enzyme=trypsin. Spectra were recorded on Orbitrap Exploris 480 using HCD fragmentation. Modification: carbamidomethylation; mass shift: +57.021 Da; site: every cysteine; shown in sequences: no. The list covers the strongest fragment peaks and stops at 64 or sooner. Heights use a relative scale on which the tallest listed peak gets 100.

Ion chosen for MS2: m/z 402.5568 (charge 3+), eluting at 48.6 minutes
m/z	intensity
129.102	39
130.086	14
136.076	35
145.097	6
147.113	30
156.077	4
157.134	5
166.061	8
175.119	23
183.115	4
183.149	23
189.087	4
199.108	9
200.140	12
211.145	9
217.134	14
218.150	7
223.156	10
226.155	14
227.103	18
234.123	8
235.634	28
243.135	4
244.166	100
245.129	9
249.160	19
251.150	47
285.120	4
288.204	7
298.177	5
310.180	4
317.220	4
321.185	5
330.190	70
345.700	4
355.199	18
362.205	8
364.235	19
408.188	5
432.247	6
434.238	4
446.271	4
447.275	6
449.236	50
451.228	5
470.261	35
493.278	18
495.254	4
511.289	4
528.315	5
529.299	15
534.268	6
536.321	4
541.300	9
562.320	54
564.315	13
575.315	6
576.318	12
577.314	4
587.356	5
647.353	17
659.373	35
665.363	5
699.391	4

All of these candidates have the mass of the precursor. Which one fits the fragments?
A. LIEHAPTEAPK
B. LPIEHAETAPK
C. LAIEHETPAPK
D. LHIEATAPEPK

Answer: D (LHIEATAPEPK). Ion matches (b and y): 4 for A, 3 for B, 3 for C and 10 for D.

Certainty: 99%
Annotated peaks: y1-H2O = 129.102, y1-NH3 = 130.086, y1 = 147.113, a2 = 223.156, y2-H2O = 226.155, y4^2 = 235.634, y2 = 244.166, b2 = 251.150, y3-H2O = 355.199, b3 = 364.235, int. HIEA = 451.228, y4 = 470.261, b4 = 493.278, a5 = 536.321, y5 = 541.300, b5 = 564.315, b6-H2O = 647.353, b6 = 665.363